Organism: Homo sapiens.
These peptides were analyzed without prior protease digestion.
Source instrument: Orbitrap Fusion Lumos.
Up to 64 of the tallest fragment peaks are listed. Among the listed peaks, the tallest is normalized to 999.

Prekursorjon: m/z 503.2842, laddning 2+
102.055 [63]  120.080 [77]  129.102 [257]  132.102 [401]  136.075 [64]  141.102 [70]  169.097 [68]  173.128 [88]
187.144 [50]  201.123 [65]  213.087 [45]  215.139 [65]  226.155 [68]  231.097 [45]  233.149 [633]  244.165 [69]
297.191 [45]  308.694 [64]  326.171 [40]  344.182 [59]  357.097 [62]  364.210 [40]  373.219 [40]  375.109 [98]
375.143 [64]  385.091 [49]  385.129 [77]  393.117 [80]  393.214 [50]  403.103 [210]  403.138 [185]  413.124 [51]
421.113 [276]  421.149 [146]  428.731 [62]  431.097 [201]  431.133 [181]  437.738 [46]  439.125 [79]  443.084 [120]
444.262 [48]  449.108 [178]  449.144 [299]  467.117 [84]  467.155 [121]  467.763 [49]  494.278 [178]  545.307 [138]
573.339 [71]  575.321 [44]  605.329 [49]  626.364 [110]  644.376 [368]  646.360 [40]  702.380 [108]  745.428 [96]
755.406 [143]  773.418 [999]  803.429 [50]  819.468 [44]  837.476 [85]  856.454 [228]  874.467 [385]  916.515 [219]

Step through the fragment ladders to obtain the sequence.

The precursor at m/z 503.2842 with charge 2+ has a neutral mass of 1004.554 Da.

y ions: C-terminus first, starting mass water plus a proton (19.018):
y1 132.102: +113.084 = L/I
y2 233.149: +101.047 = T
y ion 837.476: +604.327 = a gap (residues unknown)
Difference between MH+ and the last y ion: 168.09 = tentatively A + P, order unknown

The b series is read from the N-terminus and starts from a proton (1.007):
b2 169.097: +168.090 = tentatively A + P, order unknown
b3 297.191: +128.094 = K
b4 444.262: +147.071 = F
b5 545.307: +101.045 = T
b6 644.376: +99.069 = V
b7 773.418: +129.042 = E
b8 874.467: +101.049 = T
What is left from the last b ion to MH+ less water: 113.08 = L/I

Reading, N- to C-terminus: [168.090]KFTVETL (unresolved stretches are given as masses). L is written for L/I.

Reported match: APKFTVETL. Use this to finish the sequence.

- AP: calculated 168.090, observed 168.090
Calculated mass 1004.554 Da; observed 1004.554 Da.

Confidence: very high
Explained peaks: 102.055: imm(E); 120.080: imm(F); 132.102: y1; 141.102: a2; 169.097: b2; 173.128: int. TV-CO; 201.123: int. TV; 213.087: int. ET-H2O; 215.139: y2-H2O; 226.155: int. PK; 231.097: int. ET; 233.149: y2; 297.191: b3; 344.182: y3-H2O; 428.731: b8-H2O 2+; 437.738: b8 2+; 444.262: b4; 467.763: y8 2+; 494.278: p-H2O 2+; 545.307: b5; 573.339: int. PKFTV; 626.364: b6-H2O; 644.376: b6; 702.380: int. PKFTVE; 745.428: a7; 755.406: b7-H2O; 773.418: b7; 819.468: y7-H2O; 837.476: y7; 856.454: b8-H2O; 874.467: b8; 916.515: y8-H2O